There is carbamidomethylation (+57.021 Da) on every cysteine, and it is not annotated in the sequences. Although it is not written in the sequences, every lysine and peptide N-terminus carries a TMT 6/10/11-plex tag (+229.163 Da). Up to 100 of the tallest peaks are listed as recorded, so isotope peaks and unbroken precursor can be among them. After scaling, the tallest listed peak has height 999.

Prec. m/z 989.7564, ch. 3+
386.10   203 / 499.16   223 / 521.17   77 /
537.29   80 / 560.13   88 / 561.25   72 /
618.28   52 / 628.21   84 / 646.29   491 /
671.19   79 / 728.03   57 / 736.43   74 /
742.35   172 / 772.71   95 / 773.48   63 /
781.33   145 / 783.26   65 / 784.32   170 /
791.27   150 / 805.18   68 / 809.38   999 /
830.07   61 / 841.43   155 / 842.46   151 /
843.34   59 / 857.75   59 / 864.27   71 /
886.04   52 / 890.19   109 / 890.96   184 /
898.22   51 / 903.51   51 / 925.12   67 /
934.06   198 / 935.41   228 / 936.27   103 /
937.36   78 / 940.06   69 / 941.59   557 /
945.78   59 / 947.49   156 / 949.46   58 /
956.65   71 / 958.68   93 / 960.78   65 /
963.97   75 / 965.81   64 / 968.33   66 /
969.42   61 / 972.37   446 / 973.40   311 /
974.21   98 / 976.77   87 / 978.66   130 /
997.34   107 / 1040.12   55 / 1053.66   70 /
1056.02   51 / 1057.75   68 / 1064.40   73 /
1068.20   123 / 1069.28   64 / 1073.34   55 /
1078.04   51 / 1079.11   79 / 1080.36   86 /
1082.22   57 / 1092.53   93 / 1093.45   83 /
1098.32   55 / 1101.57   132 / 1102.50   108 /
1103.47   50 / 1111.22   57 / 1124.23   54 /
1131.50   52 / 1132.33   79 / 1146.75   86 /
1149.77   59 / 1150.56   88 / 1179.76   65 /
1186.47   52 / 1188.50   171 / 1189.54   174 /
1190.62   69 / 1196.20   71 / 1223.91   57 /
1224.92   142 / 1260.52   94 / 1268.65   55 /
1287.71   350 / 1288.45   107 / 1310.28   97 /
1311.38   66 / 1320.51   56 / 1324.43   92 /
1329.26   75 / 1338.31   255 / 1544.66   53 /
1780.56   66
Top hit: ETPNLGPYSPCVLCACNGHSETCD
Match confidence: 85%
Also possible: something unlisted - 15%
Modified residues: only the fixed ones | Molecular formula: C118[13C]4H188N33[15N]O44S4 | Source protein: Laminin subunit gamma-1 (LAMC1, P11047) | Location: 711-734 | Species: Homo sapiens | Observed mass: 2966.247 Da | Peptide ends: one end was not made by the enzyme | Order not fixed by the main ion series: E1-N4, P7-Y8, P10-V12, A15-N17, G18-D24
Explained peaks: 671.19 = b4, 772.71 = b12^2+, 784.32 = b5, 805.18 = y7, 841.43 = b6, 890.19 = y15^2+, 934.06 = y16^2+, 1092.53 = y19^2+, 1101.57 = b8, 1102.50 = b8 isotope, 1132.33 = y10-H2O, 1150.56 = y10, 1188.50 = b9, 1268.65 = b10-NH3, 1310.28 = y11, 1311.38 = y11 isotope, 1544.66 = b12

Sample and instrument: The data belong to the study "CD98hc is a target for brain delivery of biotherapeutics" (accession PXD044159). Species sampled: Homo sapiens. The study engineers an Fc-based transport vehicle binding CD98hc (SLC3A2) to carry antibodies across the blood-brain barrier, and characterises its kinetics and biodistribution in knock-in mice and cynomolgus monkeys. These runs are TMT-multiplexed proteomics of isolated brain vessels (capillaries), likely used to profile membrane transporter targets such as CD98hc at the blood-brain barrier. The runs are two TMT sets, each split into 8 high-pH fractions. Brain capillaries lysed in DDM buffer, sonicated, reduced/alkylated, TCA-precipitated, LysC/trypsin digested, TMT 10-plex labelled, pooled, high-pH reversed-phase fractionated into 8 fractions; LC-MS2/MS3 on Orbitrap Fusion. Proteins were proteolysed with trypsin. The instrument in this experiment was Orbitrap Fusion; ions were fragmented by CID. Fragment m/z values are accurate only to about 0.5.